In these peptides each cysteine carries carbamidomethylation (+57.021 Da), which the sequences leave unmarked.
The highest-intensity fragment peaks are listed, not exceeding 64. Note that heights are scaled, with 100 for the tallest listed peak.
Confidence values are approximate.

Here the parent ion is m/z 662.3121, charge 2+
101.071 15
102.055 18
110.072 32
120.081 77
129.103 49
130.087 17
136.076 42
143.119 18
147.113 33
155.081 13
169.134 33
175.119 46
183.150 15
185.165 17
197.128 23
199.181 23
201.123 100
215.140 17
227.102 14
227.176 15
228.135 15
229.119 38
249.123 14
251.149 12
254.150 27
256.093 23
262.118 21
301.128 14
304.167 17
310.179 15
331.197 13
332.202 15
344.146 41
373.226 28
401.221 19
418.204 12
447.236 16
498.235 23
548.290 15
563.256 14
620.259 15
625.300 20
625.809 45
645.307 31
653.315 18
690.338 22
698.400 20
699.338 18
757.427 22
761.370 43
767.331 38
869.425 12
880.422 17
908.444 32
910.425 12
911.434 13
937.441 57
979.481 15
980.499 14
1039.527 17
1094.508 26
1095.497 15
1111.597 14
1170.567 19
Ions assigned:
175.119	y1 +R
304.167	y2 +E
418.204	y3 +N
620.259	y5 +SD
767.331	y6 +F
880.422	y7 +L
937.441	y8 +G
256.093	b3-H2O
653.315	parent-H2O++
228.135	int GLG
102.055	immonium E
120.081	immonium F
Proposed peptide: DTGLGLFSDNER
Certainty: 98%
PTMs: none
Chemical formula: C55H86N16O22
Precursor mass error: -0.5 ppm
Backbone bonds with an ion: 7 of 11
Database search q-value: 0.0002
Organism: Vibrio cholerae
Observed mass: 1322.610 Da
Probably mixed in: DLDAFAGWHYK, charge 2, m/z 661.81; its peaks: y1 147.113, b2 229.119, y2 310.179, b3 344.146, y3 447.236, y5 690.338, y6 761.370, y7 908.444, y8 979.481, y9 1094.508

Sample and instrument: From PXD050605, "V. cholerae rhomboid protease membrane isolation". Derived from Vibrio cholerae O1 biovar El Tor str. N16961. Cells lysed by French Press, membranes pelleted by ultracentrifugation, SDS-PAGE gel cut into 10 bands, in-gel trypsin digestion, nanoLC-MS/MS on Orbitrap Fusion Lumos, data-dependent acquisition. Recorded for this sample: strain: N16961; material: membrane fraction; fraction: gel band 10. The digestion used trypsin. Measured on Orbitrap Fusion Lumos.